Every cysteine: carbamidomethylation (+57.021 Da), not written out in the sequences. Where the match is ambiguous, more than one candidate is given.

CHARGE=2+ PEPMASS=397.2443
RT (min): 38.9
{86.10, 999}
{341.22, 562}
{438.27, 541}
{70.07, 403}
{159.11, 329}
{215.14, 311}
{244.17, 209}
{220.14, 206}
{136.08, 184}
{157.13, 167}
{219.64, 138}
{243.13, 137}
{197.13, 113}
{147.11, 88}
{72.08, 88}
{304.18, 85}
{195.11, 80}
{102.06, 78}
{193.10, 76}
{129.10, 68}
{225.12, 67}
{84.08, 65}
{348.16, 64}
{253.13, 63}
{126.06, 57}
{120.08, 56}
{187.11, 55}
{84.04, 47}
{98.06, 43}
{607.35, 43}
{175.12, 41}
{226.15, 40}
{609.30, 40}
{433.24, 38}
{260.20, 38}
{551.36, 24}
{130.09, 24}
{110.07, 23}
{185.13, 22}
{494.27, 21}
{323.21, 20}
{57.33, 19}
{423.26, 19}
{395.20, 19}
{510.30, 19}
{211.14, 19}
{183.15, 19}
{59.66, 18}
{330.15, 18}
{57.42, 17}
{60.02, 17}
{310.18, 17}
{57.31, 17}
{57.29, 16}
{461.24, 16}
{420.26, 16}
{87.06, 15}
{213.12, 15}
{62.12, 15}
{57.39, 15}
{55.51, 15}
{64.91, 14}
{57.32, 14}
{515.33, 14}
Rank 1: ELLPPPK
P(correct): 99%
Mods: none | Molecular formula: C38H64N8O10 | Calculated mass: 792.4745 Da | Explained intensity: 64% | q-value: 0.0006 | Order taken from the database: E1-L2
Annotation:
{86.10, 999} imm(L/I)
{341.22, 562} y3
{438.27, 541} y4
{70.07, 403} imm(P)
{159.11, 329} ?
{215.14, 311} a2
{244.17, 209} y2
{220.14, 206} ?
{136.08, 184} ?
{157.13, 167} ?
{219.64, 138} y4^2+
{243.13, 137} b2
{197.13, 113} ?
{147.11, 88} y1
{72.08, 88} ?
{304.18, 85} ?
{195.11, 80} internal-PP
{102.06, 78} a1
{193.10, 76} ?
{129.10, 68} y1-H2O
{225.12, 67} b2-H2O
{84.08, 65} imm(K-NH3)
{348.16, 64} ?
{253.13, 63} ?
{126.06, 57} ?
{120.08, 56} ?
{187.11, 55} ?
{84.04, 47} imm(E-H2O)
{98.06, 43} ?
{607.35, 43} ?
{175.12, 41} ?
{226.15, 40} y2-H2O
{609.30, 40} ?
{433.24, 38} ?
{260.20, 38} ?
{551.36, 24} y5
{130.09, 24} y1-NH3
{110.07, 23} ?
{185.13, 22} ?
{494.27, 21} ?
{323.21, 20} y3-H2O
{57.33, 19} ?
{423.26, 19} ?
{395.20, 19} ?
{510.30, 19} ?
{211.14, 19} internal-LP
{183.15, 19} internal-LP-CO
{59.66, 18} ?
{330.15, 18} ?
{57.42, 17} ?
{60.02, 17} ?
{310.18, 17} ?
{57.31, 17} ?
{57.29, 16} ?
{461.24, 16} ?
{420.26, 16} y4-H2O
{87.06, 15} ?
{213.12, 15} ?
{62.12, 15} ?
{57.39, 15} ?
{55.51, 15} ?
{64.91, 14} ?
{57.32, 14} ?
{515.33, 14} ?

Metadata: Derived from Drosophila melanogaster. Conditions of this sample: material: flight muscle. Protease used: trypsin. Spectra from Q Exactive HF, fragmentation method HCD.